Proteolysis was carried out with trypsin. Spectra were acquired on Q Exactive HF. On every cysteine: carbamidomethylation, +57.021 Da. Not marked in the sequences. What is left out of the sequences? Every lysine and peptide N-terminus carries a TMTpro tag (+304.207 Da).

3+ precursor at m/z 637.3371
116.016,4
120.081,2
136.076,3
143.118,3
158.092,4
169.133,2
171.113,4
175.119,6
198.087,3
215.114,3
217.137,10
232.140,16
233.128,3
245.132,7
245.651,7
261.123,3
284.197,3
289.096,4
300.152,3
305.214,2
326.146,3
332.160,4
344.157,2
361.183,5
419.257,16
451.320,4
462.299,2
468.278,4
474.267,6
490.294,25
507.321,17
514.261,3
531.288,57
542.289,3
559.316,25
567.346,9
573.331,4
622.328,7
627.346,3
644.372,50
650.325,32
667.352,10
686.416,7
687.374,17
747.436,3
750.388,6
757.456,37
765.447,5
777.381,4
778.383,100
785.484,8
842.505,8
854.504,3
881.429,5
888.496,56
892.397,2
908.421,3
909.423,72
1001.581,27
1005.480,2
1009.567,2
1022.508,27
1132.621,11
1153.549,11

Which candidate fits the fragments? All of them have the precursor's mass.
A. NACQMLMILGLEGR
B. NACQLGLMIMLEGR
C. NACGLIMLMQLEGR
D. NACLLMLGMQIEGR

The answer is A. Totals of matched b and y ions: 17 for A, 9 for B, 7 for C and 7 for D.

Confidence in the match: 0.99
Ion assignments:
175.119,y1
232.140,y2
361.183,y3
474.267,y4
531.288,y5
644.372,y6
757.456,y7
888.496,y8
1001.581,y9
1132.621,y10
419.257,b1
490.294,b2
650.325,b3
778.383,b4
909.423,b5
1022.508,b6
1153.549,b7
158.092,y1-NH3
215.114,y2-NH3
344.157,y3-NH3
514.261,y5-NH3
627.346,y6-NH3
892.397,b5-NH3
1005.480,b6-NH3
462.299,a2
622.328,a3
750.388,a4
881.429,a5
143.118,internal LG-CO
171.113,internal LG
217.137,internal ML-CO
245.132,internal ML
284.197,internal ILG
289.096,internal CQ
305.214,tag ion